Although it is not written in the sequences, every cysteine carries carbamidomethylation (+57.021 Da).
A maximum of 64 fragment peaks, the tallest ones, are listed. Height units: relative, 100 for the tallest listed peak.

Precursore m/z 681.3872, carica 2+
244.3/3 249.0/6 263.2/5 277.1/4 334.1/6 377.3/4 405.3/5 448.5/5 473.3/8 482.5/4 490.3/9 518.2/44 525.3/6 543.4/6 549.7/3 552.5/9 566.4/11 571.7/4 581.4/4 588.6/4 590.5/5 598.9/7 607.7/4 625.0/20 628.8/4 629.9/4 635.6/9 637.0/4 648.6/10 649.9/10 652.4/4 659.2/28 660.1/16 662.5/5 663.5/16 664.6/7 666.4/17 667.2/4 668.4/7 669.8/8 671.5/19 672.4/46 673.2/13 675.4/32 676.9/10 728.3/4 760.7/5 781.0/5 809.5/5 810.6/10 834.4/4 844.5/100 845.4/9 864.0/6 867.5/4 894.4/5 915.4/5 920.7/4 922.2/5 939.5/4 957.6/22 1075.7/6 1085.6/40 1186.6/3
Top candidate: LYGALPEGLTSLK, very strong, 99%
Calculated monoisotopic mass: 1360.7602 Da; Precursor mass error: -0.3 ppm; Intensity explained: 45%; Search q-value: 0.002; Neutral mass: 1360.760 Da
Annotation: 844.5 (y8) | 957.6 (y9) | 1085.6 (y11) | 625.0 (y12++) | 277.1 (b2) | 334.1 (b3) | 405.3 (b4) | 518.2 (b5) | 939.5 (y9-H2O) | 249.0 (a2) | 377.3 (a4) | 490.3 (a5) | 672.4 (parent-H2O++) | 845.4 (y8 isotope)

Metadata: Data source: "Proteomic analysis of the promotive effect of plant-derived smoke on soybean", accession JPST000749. Digestion of the proteins employed trypsin. Mass spectrometer used: LTQ Orbitrap. The fragment scans are low resolution (about ±0.5 m/z).